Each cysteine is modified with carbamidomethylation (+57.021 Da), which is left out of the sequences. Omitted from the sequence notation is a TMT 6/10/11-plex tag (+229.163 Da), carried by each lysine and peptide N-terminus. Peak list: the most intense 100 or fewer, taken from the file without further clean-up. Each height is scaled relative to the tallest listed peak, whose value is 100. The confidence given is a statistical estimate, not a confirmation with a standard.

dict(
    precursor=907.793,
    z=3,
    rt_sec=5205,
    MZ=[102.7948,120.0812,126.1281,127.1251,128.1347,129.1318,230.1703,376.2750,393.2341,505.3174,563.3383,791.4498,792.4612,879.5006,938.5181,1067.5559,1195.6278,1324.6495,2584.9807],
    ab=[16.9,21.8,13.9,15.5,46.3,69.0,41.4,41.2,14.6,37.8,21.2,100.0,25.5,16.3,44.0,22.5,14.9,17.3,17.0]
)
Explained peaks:
mz,ion
376.2750,y(1)
505.3174,y(2)
879.5006,y(6)
393.2341,b(1)
563.3383,b(3)
791.4498,b(5)
938.5181,b(6)
1067.5559,b(7)
1195.6278,b(8)
1324.6495,b(9)
120.0812,immonium F
230.1703,cleaved tag
126.1281,tag reporter
127.1251,tag reporter
128.1347,tag reporter
129.1318,tag reporter
Likeliest peptide: YVALDFEQEMGTAASSSSLEK - confident, 99%
Modifications: only the fixed ones | Formula: C113[13C]8H191N25[15N]2O41S | Theoretical neutral mass: 2720.3621 Da | Matched intensity: 90% | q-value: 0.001 | Observed mass: 2720.357 Da | Order not shown by the fragments: V2-A3, L4-D5, M10-S15, S16-L19

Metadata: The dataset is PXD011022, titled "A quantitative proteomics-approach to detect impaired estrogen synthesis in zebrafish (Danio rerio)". Organism of origin: Danio rerio. Experimental condition: material: testis; time: 21 days exposure. For digestion, trypsin was used. Spectra from Q Exactive.